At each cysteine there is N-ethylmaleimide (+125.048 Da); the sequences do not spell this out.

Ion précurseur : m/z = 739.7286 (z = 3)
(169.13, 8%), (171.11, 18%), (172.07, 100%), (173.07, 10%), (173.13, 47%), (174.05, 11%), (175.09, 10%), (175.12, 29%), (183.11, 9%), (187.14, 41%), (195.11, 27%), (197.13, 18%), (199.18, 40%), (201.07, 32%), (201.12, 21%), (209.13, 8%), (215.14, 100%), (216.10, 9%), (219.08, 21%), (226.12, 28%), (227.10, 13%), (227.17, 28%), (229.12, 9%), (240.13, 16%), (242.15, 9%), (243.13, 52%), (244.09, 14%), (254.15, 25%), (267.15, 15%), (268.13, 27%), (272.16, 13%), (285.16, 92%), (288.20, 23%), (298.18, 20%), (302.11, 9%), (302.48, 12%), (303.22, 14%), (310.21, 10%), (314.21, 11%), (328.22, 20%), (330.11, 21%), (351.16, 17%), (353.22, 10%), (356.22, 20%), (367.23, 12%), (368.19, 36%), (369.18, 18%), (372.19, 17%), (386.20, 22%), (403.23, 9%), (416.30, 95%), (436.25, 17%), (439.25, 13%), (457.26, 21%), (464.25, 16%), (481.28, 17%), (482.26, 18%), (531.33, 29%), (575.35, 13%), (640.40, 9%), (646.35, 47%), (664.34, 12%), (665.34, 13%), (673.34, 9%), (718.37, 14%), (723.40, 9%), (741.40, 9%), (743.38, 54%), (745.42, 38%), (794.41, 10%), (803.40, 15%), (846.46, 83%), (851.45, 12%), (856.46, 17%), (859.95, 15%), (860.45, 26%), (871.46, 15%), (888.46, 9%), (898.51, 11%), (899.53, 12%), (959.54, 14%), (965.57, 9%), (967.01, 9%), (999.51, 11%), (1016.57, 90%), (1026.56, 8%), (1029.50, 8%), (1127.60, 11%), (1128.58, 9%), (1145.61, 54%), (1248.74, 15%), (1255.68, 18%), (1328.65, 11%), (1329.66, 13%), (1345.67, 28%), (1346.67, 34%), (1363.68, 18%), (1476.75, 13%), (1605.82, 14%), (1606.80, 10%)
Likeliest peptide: NGLTLIELW[Dioxidation]EGLTVDDIRK
Reliability: high
PTMs: dioxidation on W9; Theoretical neutral mass: 2216.1689 Da; Cleavages seen: 16 of 18; Residues the ladder does not order: N1-G2, R18-K19
Marked peaks: y2 = 303.22, y3 = 416.30, y4 = 531.33, y5 = 646.35, y6 = 745.42, y7 = 846.46, y8 = 959.54, y9 = 1016.57, y10 = 1145.61, y11 = 1363.68, y12 = 1476.75, y13 = 1605.82, y13++ = 803.40, y14++ = 859.95, y16++ = 967.01, b2 = 172.07, b3 = 285.16, b4 = 386.20, b7 = 741.40, y10-H2O = 1127.60, y10-NH3 = 1128.58, y11-H2O = 1345.67, y11-NH3 = 1346.67, y11-H2O++ = 673.34, y13-H2O++ = 794.41, y14-NH3++ = 851.45, b3-H2O = 267.15, b3-NH3 = 268.13, b4-H2O = 368.19, b4-NH3 = 369.18, b5-H2O = 481.28, b5-NH3 = 482.26, b7-H2O = 723.40, int. GL = 171.11, int. TV-CO = 173.13, int. TV-H2O = 183.11, int. LT-CO = 187.14, int. LT-H2O = 197.13, int. LI-CO = 199.18, int. TV = 201.12, int. LT = 215.14, int. LI = 227.17, int. DI = 229.12, int. IE = 243.13, int. GLT-H2O = 254.15, int. GLT = 272.16, int. LTL-H2O = 310.21, int. LTV = 314.21, int. LTL = 328.22, int. LIE = 356.22, int. TLIE = 457.26, b2 iso1 = 173.07, y14++ iso1 = 860.45

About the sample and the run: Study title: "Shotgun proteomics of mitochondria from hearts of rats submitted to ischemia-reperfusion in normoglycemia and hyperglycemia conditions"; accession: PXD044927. The sample comes from Rattus norvegicus. Recorded for this sample: material: cardiac mitochondria; treatment: ex vivo ischemia-reperfusion; medium: hyperglycemic Krebs-Henseleit buffer. Peptides were generated by digestion with trypsin. Analysis was carried out on Q Exactive HF.